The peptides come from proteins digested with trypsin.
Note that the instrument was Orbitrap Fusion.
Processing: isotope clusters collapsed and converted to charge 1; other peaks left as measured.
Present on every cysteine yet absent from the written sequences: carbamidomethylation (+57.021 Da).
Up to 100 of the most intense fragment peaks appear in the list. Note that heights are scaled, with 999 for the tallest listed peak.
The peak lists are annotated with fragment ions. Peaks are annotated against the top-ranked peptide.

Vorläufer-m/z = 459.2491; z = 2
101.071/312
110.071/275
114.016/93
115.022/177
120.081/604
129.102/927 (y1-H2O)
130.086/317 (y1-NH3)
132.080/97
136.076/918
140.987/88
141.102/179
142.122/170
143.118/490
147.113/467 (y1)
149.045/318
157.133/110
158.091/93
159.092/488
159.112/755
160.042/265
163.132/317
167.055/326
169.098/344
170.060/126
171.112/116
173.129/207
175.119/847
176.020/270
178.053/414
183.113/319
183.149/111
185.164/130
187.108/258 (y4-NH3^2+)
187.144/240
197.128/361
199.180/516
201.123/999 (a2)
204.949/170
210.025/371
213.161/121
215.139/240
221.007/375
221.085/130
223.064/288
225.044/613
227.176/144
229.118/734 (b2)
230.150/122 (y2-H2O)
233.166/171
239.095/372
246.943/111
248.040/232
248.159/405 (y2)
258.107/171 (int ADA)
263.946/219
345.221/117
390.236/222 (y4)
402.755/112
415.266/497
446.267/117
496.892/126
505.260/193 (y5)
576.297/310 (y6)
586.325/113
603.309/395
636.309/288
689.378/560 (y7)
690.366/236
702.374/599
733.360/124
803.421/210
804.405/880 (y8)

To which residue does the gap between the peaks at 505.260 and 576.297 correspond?
Here the gap is 71.037, a match for alanine (A) with its residue mass of 71.037.

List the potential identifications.
IDLADAATK
Match probability: 0.99
Not ruled out: none found

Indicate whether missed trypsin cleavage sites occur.
None present.